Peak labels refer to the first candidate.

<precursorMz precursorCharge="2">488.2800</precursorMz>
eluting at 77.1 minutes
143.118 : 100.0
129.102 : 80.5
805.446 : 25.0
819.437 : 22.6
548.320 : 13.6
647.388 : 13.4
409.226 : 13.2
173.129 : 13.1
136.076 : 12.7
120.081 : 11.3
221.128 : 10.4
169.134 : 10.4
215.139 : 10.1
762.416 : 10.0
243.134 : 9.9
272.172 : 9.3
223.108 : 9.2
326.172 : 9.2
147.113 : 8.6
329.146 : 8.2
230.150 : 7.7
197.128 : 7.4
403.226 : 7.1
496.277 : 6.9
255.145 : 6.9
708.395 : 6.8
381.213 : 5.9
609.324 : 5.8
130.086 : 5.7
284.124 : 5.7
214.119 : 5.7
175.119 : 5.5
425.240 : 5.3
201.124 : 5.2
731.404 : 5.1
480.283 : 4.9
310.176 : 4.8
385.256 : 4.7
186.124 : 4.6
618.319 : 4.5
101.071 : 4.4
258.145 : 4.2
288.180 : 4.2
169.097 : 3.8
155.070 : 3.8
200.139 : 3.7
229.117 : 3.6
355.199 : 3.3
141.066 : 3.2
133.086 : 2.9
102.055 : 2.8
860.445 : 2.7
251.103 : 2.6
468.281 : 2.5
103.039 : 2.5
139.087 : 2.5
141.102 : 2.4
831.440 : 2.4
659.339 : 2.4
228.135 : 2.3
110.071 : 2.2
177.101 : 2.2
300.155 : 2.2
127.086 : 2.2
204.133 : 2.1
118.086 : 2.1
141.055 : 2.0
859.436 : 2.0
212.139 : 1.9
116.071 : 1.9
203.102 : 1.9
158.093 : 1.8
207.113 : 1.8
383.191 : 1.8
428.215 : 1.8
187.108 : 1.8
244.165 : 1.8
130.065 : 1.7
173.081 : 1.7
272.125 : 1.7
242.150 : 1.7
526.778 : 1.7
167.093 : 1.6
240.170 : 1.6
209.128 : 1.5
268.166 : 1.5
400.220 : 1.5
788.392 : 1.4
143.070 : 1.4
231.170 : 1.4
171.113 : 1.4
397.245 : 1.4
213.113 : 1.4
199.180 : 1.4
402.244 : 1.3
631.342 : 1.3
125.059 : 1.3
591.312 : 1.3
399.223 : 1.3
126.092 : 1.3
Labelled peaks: 147.113 is y1+, 310.176 is y2+, 381.213 is y3+, 480.283 is y4+, 609.324 is y5+, 708.395 is y6+, 805.446 is y7+, 403.226 is y7++, 171.113 is b1+, 268.166 is b2+, 496.277 is b4+, 129.102 is y1-H2O+, 130.086 is y1-NH3+, 591.312 is y5-H2O+, 143.118 is a1+, 240.170 is a2+, 468.281 is a4+, 300.155 is int. EVA, 326.172 is int. PVE, 399.223 is int. VEVA, 425.240 is int. PVEV, 659.339 is int. PVEVAY, 102.055 is E immonium, 136.076 is Y immonium
Rank 1: (+57.02)-LPVEVAYK
Reliability: 90%
Calculated mass: 974.5437 Da
Error: +1.8 ppm
Explained intensity: 47%
Measured neutral mass: 974.545 Da
Residues the ladder does not order: none

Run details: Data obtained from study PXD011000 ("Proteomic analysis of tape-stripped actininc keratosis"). The biological material was derived from Homo sapiens. Protease used: trypsin. Instrument: Q Exactive; fragmentation: HCD.